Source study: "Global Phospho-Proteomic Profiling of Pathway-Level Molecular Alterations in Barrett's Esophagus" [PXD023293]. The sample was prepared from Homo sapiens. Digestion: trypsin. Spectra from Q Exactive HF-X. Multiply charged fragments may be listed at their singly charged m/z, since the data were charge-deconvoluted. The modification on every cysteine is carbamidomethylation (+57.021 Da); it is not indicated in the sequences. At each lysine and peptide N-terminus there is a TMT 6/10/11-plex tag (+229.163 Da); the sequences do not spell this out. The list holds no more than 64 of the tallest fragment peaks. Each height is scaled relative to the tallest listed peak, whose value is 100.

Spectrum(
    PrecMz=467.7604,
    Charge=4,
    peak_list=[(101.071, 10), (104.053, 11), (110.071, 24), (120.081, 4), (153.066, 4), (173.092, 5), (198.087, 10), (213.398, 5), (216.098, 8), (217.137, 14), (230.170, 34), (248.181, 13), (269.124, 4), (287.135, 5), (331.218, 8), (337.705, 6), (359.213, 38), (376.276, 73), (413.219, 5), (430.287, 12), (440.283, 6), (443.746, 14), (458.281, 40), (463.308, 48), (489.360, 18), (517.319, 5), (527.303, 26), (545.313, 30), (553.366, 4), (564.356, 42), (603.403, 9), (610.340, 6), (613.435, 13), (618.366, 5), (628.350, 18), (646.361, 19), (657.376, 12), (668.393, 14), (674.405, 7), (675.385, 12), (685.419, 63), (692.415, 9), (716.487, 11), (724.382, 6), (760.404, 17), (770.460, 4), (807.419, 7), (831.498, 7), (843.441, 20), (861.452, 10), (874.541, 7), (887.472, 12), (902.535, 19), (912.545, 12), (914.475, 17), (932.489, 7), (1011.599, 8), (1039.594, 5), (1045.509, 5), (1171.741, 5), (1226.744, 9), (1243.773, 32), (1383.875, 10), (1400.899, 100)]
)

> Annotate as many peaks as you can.
376.276 (y1), 463.308 (y2), 564.356 (y3), 458.281 (b2), 359.213 (b1), 230.170 (cleaved tag), 545.313 (b3), 527.303 (b3-18), 843.441 (b6-18), 646.361 (b4), 628.350 (b4-18), 760.404 (b5), 914.475 (b7-18), 430.287 (a2), 675.385 (y4-17), 104.053 (Imm-M), 861.452 (b6), 101.071 (Imm-Q), 198.087 (internal TN-18), 692.415 (y4), 216.098 (internal TN), 331.218 (a1), 674.405 (y4-18), 932.489 (b7), 337.705 (y4-18^2+), 287.135 (internal NTA), 1045.509 (b8-18), 618.366 (a4), 173.092 (internal TA), 517.319 (a3), 269.124 (internal NTA-18)

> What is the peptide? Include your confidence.
EVSTNTAMIQTSK - 99%

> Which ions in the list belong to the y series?
y1, y2, y3 and y4.

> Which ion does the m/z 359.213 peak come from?
The annotation at m/z 359.213 is b1, which stands for the first residue (E), charge 1+.

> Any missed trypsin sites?
No, none.

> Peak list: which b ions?
b1, b2, b3, b4, b5, b6 and b7.